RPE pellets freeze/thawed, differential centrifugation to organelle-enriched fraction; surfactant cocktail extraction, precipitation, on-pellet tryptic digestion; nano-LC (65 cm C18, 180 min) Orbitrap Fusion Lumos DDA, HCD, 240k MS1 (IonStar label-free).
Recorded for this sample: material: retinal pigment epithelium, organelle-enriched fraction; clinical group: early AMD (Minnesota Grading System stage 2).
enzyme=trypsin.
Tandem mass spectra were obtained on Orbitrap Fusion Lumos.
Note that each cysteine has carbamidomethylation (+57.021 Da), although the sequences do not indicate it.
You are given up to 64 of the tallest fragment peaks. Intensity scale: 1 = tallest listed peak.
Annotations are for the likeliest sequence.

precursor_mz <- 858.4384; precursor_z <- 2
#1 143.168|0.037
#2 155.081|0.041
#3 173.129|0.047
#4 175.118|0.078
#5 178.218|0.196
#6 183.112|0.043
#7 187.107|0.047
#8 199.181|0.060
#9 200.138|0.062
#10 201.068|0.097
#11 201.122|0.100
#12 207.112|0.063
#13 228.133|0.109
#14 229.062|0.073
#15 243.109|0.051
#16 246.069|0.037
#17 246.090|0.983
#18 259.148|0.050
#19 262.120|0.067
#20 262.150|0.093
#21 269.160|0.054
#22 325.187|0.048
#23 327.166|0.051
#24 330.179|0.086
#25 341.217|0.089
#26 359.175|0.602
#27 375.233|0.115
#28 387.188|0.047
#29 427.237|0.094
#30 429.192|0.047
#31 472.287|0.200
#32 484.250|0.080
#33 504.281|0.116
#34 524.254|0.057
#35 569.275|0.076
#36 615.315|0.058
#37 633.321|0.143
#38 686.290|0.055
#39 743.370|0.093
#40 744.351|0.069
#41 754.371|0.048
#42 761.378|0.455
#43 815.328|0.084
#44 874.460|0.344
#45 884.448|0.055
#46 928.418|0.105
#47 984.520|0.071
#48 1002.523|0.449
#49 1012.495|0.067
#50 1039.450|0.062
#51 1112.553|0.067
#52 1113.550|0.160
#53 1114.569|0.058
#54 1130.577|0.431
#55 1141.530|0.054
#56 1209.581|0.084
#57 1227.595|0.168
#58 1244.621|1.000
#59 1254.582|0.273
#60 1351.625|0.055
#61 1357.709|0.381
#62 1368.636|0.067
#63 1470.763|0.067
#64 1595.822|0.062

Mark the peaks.
175.118 is y1+ +R; 262.150 is y2+ +S; 375.233 is y3+ +L; 504.281 is y4+ +E; 633.321 is y5+ +E; 761.378 is y6+ +Q; 874.460 is y7+ +I; 1002.523 is y8+ +Q; 1130.577 is y9+ +Q; 1244.621 is y10+ +N; 1357.709 is y11+ +L; 246.090 is b2+ +MN; 359.175 is b3+ +L; 615.315 is y5-H2O+; 743.370 is y6-H2O+; 744.351 is y6-NH3+; 984.520 is y8-H2O+; 1112.553 is y9-H2O+; 1113.550 is y9-NH3+; 1227.595 is y10-NH3+; 229.062 is b2-NH3+; 569.275 is b5-NH3+; 173.129 is int(LS-CO); 183.112 is int(LS-H2O); 200.138 is int(NL-CO); 201.122 is int(LS); 228.133 is int(NL); 243.109 is int(NQ); 341.217 is int(NLL); 484.250 is int(LNQQ)

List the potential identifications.
MNLLNQQIQEELSR
ID confidence: confident, 99%

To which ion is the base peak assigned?
m/z 1244.621 = y10+; the last 10 residues (NQQIQEELSR), charge 1+.